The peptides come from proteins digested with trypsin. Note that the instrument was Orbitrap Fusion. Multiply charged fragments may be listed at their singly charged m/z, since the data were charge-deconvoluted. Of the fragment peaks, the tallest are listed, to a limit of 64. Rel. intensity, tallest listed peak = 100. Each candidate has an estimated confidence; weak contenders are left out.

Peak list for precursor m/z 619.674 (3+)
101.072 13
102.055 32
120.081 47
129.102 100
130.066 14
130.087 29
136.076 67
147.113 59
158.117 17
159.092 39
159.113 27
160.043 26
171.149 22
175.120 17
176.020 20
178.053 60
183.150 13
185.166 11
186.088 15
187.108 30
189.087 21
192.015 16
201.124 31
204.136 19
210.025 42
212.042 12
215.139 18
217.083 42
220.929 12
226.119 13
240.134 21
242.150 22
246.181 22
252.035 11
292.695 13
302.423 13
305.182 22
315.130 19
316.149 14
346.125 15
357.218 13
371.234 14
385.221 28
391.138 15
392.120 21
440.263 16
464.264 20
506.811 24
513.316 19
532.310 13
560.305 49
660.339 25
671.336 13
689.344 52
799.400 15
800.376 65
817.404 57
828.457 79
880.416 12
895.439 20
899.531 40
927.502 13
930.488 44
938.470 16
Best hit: RIDKVTDVLQEGQEVK [99%]
Modifications: none; Calculated mass: 1856.0003 Da; Matched intensity: 43%; Observed mass: 1856.000 Da
Marked peaks:
129.102 → y1-H2O
828.457 → b7
800.376 → y7-NH3
147.113 → y1
817.404 → y7
689.344 → y6
560.305 → y5
930.488 → y8
102.055 → immonium E
130.087 → y1-NH3
385.221 → b3
246.181 → y2
464.264 → b8++
513.316 → b4
315.130 → QEG internal
799.400 → y7-H2O
316.149 → VTD internal
357.218 → b6++
101.072 → immonium Q
671.336 → y6-H2O